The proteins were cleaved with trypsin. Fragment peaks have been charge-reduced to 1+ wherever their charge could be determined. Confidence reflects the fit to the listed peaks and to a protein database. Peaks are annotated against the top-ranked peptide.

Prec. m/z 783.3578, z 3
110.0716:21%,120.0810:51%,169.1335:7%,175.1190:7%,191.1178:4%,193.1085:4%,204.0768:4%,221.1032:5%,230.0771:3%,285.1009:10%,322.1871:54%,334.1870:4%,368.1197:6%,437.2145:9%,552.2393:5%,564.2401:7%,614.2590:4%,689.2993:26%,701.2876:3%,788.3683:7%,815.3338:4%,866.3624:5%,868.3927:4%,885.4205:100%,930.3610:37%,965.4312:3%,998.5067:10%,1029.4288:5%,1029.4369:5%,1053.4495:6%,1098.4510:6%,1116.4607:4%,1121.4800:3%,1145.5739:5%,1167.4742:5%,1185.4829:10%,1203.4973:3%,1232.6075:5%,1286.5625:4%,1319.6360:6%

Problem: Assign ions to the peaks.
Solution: 175.1190 = y1 | 322.1871 = y2 | 437.2145 = y3 | 552.2393 = y4 | 689.2993 = y5 | 788.3683 = y6 | 885.4205 = y7 | 998.5067 = y8 | 1145.5739 = y9 | 1232.6075 = y10 | 1319.6360 = y11 | 285.1009 = b2 | 614.2590 = b5 | 701.2876 = b6 | 815.3338 = b8 | 930.3610 = b9 | 1029.4288 = b10 | 1116.4607 = b11 | 1203.4973 = b12 | 868.3927 = y7-NH3 | 221.1032 = b2-CH4SO | 334.1870 = b3-CH4SO | 866.3624 = b9-CH4SO | 965.4312 = b10-CH4SO | 1098.4510 = b11-H2O | 1185.4829 = b12-H2O | 1286.5625 = b13-CH4SO | 230.0771 = internal GGD | 368.1197 = internal HDD | 564.2401 = internal PVHDD | 110.0716 = immonium H | 120.0810 = immonium F

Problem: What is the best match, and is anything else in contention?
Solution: HM(+15.99)LESSGGDVSSFIPVHDDFR 99%

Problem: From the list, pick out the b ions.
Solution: b2, b5, b6, b8, b9, b10, b11 and b12.

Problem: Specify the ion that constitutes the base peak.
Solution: You are looking at y7 at m/z 885.4205, which corresponds to the last 7 residues (PVHDDFR), charge 1+.